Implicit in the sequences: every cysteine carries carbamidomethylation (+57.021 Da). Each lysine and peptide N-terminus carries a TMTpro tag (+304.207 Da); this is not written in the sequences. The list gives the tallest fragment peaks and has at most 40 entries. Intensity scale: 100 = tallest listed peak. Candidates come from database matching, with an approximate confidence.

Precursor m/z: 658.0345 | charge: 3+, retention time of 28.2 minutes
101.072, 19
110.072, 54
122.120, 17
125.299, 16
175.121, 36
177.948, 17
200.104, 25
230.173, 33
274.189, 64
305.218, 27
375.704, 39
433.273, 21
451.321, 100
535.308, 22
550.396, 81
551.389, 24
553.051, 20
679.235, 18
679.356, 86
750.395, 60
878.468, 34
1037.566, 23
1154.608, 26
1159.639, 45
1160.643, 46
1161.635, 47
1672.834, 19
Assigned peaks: 451.321 = y1 +K | 550.396 = y2 +V | 535.308 = b2 +TE | 679.356 = b4 +SG | 750.395 = b5 +A | 878.468 = b6 +Q | 101.072 = imm(Q) | 305.218 = whole tag
Sequences that fit:
#1 TESGAQASGSELVK, probability 0.90
Chemical formula: C71[13C]14H144N18[15N]4O30; Precursor error: +2.4 ppm; Share of listed intensity explained: 42%; Bonds covered: 6 of 13; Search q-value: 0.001; From protein: Dedicator of cytokinesis protein 9 (Dock9, Q8BIK4); Position in protein: 847-860; Precursor neutral mass: 1971.082 Da; Order not fixed by the main ion series: T1-E2, S3-G4, A7-L12

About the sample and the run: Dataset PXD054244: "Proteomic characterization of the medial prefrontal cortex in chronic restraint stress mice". Sample species: Mus musculus. Experimental condition: material: medial prefrontal cortex. The enzyme used for digestion was trypsin. Data acquired on Orbitrap Fusion Lumos.